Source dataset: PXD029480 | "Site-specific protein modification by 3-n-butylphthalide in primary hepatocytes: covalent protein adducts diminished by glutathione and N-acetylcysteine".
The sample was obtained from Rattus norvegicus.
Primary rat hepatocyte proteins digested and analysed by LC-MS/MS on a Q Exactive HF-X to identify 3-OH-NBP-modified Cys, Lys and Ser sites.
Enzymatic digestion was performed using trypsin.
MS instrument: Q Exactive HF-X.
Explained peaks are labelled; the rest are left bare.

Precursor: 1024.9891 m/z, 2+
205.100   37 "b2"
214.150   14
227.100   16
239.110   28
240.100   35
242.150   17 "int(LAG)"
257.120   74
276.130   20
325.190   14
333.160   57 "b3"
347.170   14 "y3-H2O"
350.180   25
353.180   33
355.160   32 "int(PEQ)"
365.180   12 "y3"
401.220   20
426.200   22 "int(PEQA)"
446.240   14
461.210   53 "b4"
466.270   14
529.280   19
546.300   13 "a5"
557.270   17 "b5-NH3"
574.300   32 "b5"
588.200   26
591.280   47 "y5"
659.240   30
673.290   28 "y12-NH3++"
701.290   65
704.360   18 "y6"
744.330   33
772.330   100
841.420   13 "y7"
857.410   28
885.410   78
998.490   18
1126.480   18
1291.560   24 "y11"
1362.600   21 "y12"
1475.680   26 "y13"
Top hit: GFQQILAGDYDHLPEQAF, firm
Mods: none
Chemical formula: C94H133N23O29
Theoretical neutral mass: 2047.9640 Da
Error: -0.2 ppm
Bond coverage: 10 of 17
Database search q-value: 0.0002
Specificity: one end was not made by the enzyme